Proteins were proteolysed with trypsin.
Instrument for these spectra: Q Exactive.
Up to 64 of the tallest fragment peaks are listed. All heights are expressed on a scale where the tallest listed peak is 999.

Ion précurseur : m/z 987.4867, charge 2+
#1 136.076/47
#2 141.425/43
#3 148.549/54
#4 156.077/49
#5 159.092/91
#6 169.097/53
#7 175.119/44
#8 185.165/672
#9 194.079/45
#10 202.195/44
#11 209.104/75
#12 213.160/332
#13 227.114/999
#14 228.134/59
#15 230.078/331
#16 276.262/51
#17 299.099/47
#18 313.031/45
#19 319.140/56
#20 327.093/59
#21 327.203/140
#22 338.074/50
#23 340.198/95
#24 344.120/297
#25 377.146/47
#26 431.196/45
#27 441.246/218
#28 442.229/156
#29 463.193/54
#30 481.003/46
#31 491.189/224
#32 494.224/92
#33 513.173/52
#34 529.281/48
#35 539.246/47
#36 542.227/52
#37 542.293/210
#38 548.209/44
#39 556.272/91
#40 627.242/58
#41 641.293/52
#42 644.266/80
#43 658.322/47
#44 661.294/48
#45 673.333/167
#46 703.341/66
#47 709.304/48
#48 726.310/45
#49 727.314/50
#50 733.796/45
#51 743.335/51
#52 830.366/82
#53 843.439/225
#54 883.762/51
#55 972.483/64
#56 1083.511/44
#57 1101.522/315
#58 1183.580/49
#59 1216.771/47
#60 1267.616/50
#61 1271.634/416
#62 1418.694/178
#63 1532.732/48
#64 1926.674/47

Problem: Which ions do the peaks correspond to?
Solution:
m/z 227.11: y2+
m/z 340.20: y3+
m/z 441.25: y4+
m/z 542.29: y5+
m/z 673.33: y6+
m/z 843.44: y8+
m/z 972.48: y9+
m/z 1101.52: y10+
m/z 1271.63: y12+
m/z 1418.69: y13+
m/z 1532.73: y14+
m/z 213.16: b2+
m/z 327.20: b3+
m/z 442.23: b4+
m/z 556.27: b5+
m/z 703.34: b6+
m/z 209.10: y2-H2O+
m/z 1083.51: y10-H2O+
m/z 539.25: b5-NH3+
m/z 743.34: b7-NH3+
m/z 185.17: a2+
m/z 228.13: internal IN
m/z 230.08: internal ND
m/z 319.14: internal NFG
m/z 344.12: internal NDN
m/z 377.15: internal DNF
m/z 431.20: internal EGLM
m/z 491.19: internal NDNF

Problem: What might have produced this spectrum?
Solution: VINDNFGIEEGLMTTIHA
Chance of being right: 99%

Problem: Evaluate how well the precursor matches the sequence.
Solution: Referenced to the computed m/z of 987.4855, the error is +1.2 ppm.